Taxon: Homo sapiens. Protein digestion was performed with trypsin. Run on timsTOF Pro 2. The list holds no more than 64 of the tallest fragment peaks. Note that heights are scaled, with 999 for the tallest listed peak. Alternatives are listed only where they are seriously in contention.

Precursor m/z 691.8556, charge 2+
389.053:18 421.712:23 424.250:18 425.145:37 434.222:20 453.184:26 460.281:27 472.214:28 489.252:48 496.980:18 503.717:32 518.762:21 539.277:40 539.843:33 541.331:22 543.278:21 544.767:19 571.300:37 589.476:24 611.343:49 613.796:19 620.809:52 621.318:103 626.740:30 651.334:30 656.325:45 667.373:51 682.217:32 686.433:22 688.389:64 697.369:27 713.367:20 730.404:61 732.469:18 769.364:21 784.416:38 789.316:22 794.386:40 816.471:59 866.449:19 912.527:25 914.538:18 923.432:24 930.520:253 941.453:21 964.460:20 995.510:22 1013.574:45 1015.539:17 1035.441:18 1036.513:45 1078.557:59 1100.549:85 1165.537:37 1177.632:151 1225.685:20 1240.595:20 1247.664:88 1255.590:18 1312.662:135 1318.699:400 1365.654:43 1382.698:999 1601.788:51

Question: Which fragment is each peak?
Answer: 1382.698 -> parent | 930.520 -> y8 | 1247.664 -> y11-CH4SO | 688.389 -> y6 | 816.471 -> y7 | 620.809 -> y10++ | 489.252 -> internal M[Oxidation]NKV | 656.325 -> y11++ | 1036.513 -> b9 | 794.386 -> b7 | 539.277 -> y9++ | 1165.537 -> b10 | 571.300 -> y5-H2O | 460.281 -> y4 | 453.184 -> b4 | 912.527 -> y8-H2O | 923.432 -> b8 | 518.762 -> b9++

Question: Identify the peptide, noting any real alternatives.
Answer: AAYM[Oxidation]NKVELEAK
Chance of being right: 0.99

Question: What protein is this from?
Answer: Keratin, type II cytoskeletal 75 (KRT75, O95678), residues 262 to 273; the same sequence is also encoded elsewhere (other genes: 1).

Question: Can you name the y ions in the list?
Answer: y4, y6, y7, y8, y9, y10 and y11.

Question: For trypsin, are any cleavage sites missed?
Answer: 1 in total, after K6.